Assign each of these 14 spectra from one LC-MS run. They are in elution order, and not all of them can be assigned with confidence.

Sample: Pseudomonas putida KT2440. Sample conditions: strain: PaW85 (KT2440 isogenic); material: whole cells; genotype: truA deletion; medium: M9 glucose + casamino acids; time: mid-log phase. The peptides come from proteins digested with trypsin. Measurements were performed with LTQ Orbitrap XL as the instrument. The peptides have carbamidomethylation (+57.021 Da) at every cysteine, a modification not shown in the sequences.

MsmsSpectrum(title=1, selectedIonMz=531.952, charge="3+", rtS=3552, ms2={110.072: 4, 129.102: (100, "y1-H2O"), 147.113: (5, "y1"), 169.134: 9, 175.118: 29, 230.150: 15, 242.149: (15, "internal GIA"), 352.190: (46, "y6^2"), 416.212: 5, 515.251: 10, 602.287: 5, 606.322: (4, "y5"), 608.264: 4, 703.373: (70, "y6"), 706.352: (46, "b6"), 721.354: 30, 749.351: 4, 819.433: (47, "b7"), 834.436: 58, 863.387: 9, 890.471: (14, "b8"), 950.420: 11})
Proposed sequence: YRESLGIAPSSERK via the M+1 peak (very likely, 90%)

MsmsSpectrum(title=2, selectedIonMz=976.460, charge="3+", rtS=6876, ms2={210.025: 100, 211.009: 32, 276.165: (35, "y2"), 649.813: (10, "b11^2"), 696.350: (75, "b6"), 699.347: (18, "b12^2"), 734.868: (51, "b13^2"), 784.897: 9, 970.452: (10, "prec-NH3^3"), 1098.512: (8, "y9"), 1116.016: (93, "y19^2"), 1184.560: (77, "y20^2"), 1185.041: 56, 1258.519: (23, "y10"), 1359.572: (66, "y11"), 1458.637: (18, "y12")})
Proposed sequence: MKEGIHPNYEVVAVTCSCGNKFETR via the M+1 peak (likely, 65%); alternatively MKADIHPNYEVVAVTCSCGNKFETR via the M+1 peak (long shot, 25%)
The fragments do not clearly separate these candidates.

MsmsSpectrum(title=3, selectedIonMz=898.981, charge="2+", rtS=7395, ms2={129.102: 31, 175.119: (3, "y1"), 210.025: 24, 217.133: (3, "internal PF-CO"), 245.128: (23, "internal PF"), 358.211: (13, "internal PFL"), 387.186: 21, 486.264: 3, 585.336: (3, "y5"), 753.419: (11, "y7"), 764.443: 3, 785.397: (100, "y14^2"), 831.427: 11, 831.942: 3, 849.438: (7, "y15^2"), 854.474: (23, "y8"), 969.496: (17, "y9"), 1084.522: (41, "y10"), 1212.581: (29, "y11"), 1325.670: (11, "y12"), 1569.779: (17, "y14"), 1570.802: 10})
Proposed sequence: VKPFLQN(+0.98)DTPAPAIER (near certain, 98%)

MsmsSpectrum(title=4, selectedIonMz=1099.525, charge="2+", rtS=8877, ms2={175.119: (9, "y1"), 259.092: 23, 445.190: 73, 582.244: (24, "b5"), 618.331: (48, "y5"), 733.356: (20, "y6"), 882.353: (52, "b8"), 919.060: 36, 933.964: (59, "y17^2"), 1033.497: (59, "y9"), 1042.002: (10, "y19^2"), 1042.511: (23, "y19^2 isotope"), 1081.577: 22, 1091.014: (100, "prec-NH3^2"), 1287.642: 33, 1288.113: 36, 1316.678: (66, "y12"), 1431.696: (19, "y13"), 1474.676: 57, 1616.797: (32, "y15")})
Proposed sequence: N(+0.98)TDHLNADGIIGKDDTWGVR (very likely, 90%)

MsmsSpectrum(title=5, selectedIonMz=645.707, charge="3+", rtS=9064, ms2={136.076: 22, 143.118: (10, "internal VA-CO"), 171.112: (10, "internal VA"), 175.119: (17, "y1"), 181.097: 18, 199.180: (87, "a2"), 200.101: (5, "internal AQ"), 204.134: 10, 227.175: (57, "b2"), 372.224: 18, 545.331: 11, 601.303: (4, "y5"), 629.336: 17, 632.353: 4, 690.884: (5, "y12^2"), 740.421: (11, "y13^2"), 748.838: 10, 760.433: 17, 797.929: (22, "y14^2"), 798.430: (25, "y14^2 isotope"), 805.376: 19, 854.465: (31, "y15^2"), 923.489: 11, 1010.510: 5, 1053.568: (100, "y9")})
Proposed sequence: LLIDVAQKPELLNQPSR via the M+1 peak (very likely, 85%); alternatively none of these (long shot, 15%)

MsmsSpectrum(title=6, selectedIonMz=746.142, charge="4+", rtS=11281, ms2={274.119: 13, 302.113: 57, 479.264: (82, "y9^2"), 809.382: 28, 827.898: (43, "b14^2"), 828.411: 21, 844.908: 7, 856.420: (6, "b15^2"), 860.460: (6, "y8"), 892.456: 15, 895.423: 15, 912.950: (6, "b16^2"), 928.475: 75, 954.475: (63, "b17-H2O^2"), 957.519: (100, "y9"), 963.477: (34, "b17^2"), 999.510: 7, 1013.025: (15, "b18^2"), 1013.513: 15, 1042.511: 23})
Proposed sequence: IEGEERNELREALN(+0.98)GLTVPGDMGLIVR (toss-up, 40%); alternatively IEGEERN(+0.98)ELREALNGLTVPGDMGLIVR (long shot, 10%); alternatively none of these (toss-up, 50%)
These differ only in where the modification sits.

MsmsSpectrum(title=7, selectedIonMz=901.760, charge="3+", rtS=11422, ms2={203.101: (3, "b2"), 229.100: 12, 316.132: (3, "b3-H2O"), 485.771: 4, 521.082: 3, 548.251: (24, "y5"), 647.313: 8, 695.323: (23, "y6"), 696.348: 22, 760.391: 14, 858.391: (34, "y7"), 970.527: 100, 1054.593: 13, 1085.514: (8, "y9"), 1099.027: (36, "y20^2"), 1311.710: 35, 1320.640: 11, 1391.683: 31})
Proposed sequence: TTMTAPGSVHTDLAAYNLYFGMGQR via the M+1 peak (very likely, 90%)

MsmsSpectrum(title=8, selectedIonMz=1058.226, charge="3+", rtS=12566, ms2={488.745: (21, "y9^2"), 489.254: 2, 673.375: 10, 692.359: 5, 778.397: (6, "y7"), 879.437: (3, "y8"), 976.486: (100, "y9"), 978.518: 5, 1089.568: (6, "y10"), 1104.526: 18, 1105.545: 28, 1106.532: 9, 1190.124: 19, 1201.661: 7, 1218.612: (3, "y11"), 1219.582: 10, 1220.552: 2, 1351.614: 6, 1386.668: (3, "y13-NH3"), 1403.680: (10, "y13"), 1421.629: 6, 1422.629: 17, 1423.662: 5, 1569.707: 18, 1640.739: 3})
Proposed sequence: LRVLGVDLIDVSSGGTSVNAEIPTGPGYQTR via the M+1 peak (toss-up, 60%); alternatively none of these (toss-up, 40%)

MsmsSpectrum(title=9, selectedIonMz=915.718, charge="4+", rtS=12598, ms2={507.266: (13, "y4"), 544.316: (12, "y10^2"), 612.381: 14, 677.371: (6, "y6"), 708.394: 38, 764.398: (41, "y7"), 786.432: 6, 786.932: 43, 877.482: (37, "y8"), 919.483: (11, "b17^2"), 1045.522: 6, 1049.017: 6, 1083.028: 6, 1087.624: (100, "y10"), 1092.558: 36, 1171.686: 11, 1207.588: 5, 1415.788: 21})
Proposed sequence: VLHSFKEGPGTLITIDEEESMEQPIISGIAFNR via the M+2 peak (toss-up, 60%); alternatively none of these (toss-up, 40%)

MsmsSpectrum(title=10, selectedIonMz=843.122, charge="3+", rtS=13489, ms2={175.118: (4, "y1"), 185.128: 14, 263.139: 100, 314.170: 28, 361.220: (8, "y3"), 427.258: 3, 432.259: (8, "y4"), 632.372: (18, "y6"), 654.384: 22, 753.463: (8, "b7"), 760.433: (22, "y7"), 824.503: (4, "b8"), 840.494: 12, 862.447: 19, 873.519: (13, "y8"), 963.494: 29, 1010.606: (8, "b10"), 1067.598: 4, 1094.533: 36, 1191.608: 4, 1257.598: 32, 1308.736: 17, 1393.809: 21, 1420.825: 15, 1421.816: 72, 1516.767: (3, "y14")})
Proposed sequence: RIDGLVVASVGQDDDLLQSLASVR via the M+1 peak (very likely, 90%)

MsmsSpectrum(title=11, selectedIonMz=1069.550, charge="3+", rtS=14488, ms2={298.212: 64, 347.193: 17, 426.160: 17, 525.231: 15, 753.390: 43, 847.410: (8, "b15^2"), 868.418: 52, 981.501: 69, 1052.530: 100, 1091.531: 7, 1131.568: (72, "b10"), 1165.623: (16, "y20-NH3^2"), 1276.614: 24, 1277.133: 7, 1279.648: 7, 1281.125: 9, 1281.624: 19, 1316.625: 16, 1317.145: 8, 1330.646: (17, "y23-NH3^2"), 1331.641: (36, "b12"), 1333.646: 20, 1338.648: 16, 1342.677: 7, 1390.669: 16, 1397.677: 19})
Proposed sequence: LEVTSGLCRDLSQAYDN(+0.98)GELDLVLLKQR (long shot, 20%); alternatively PDEQYFIIRNGGNTRLSILGELWQETR via the M+1 peak (long shot, 15%); alternatively none of these (likely, 65%)

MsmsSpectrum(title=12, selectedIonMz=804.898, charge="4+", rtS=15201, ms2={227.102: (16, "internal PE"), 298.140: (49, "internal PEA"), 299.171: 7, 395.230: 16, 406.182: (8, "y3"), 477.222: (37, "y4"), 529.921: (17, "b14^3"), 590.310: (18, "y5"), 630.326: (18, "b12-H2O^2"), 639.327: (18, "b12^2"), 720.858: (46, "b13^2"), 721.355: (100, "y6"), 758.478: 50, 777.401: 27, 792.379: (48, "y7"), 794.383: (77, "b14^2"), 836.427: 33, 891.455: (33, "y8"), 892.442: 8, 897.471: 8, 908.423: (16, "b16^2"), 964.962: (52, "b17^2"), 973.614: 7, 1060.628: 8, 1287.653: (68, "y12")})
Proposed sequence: GQDVHRGDVVTIYM(+15.99)PMIPEAVVAMLACAR via the M+1 peak (likely, 80%); alternatively GQDVHRGDVVTIYMPM(+15.99)IPEAVVAMLACAR via the M+1 peak (long shot, 5%)
These differ only in where the modification sits.

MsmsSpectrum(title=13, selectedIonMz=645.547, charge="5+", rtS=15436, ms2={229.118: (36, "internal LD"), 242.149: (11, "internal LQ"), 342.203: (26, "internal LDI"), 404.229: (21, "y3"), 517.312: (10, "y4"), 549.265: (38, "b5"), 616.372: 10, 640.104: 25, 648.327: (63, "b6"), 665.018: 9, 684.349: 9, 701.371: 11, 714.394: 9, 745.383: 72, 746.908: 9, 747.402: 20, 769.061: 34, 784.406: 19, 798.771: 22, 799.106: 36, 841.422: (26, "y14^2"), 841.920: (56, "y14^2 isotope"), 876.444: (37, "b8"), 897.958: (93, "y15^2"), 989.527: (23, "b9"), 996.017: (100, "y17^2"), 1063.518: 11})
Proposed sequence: AKYDAVLDILQPVLDVQRPDGSFYLWAK via the M+3 peak (very likely, 85%); alternatively none of these (long shot, 15%)

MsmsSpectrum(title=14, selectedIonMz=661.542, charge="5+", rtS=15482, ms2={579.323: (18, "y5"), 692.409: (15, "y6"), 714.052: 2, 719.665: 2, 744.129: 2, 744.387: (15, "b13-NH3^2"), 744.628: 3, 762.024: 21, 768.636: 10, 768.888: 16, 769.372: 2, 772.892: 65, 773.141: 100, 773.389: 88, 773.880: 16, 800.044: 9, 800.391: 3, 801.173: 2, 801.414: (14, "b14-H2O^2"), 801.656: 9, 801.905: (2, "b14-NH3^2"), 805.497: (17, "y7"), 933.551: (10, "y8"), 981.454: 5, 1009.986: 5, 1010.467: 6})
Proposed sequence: TLDTFRSDLDALRDAIAEGDGHQLLGVFTR via the M+1 peak (toss-up, 60%); alternatively none of these (toss-up, 40%)